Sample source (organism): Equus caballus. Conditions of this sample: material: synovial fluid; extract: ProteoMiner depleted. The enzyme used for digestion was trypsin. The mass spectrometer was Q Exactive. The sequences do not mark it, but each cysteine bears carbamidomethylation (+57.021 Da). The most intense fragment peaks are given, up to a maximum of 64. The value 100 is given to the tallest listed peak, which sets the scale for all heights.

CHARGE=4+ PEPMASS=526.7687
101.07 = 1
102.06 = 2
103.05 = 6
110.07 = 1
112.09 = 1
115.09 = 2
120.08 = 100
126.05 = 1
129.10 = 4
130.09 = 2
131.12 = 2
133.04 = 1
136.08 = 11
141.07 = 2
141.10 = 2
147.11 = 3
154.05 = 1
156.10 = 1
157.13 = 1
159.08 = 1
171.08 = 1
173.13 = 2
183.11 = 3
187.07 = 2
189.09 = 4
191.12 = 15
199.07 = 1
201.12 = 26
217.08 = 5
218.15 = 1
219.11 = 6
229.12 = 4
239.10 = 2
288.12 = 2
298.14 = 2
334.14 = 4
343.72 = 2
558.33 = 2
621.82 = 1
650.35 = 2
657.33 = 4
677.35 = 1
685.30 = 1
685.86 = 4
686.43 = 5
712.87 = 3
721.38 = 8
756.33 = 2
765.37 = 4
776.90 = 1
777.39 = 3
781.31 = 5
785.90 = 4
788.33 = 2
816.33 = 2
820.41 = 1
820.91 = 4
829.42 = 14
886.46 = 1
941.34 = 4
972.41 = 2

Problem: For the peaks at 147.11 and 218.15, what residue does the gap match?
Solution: Observed 71.04, residue mass 71.04, matched to alanine (A).

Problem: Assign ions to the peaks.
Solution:
- 101.07: imm Q
- 102.06: imm E
- 112.09: imm R-17
- 120.08: imm F
- 129.10: y1-18
- 130.09: y1-17
- 147.11: y1
- 159.08: internal AD-28
- 187.07: internal AD
- 189.09: internal SE-28
- 191.12: a2
- 199.07: internal SE-18
- 201.12: y2-17
- 217.08: internal SE
- 218.15: y2
- 219.11: b2
- 229.12: internal DL
- 288.12: internal SEA
- 334.14: b3
- 343.72: y6^2+
- 650.35: y11^2+
- 677.35: y12-17^2+
- 685.86: y12^2+
- 686.43: y6
- 712.87: y13-17^2+
- 721.38: y13^2+
- 776.90: y14-18^2+
- 777.39: y14-17^2+
- 785.90: y14^2+
- 820.41: y15-18^2+
- 820.91: y15-17^2+
- 829.42: y15^2+

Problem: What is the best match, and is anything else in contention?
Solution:
1. FADLSEAANRNNDALRQAK | 0.99

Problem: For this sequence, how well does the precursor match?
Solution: Against the calculated m/z of 526.7687, the error is 0.0 ppm.

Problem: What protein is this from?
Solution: Vimentin (VIM, F7B5C4), residues 295 to 313 (not unique: other genes encoding it, 1).

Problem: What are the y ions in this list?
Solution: y1, y2, y6, y11, y12, y13, y14 and y15.